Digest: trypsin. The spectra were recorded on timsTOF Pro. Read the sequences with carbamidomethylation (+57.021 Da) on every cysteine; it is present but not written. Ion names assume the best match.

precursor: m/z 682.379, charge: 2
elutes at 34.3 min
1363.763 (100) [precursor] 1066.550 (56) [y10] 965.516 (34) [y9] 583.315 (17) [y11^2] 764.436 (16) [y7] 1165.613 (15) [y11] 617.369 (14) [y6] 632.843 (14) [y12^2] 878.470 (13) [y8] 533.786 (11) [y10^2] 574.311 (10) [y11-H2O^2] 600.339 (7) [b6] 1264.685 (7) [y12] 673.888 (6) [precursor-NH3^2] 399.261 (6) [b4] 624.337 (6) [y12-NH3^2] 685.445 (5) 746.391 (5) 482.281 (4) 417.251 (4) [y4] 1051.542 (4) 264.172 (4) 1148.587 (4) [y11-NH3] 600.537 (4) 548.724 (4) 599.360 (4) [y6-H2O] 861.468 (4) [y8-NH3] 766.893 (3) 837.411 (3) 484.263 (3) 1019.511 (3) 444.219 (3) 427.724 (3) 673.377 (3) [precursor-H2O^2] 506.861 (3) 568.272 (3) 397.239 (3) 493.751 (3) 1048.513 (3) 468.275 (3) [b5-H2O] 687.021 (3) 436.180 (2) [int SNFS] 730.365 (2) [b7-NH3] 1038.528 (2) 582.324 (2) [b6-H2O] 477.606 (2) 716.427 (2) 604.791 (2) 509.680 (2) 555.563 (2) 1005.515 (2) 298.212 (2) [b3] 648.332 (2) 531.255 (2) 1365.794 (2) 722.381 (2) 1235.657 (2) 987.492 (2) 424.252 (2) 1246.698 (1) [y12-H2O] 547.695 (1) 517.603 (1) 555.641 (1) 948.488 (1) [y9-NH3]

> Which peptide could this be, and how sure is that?
VVVTSNFSLRGGK, 99%

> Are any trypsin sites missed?
Missed sites: 1, after R10.

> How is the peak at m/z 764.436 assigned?
m/z 764.436 is labelled y7, which refers to the last 7 residues (FSLRGGK), charge 1+.

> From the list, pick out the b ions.
b3, b4 and b6.

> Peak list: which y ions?
y4, y6, y7, y8, y9, y10, y11 and y12.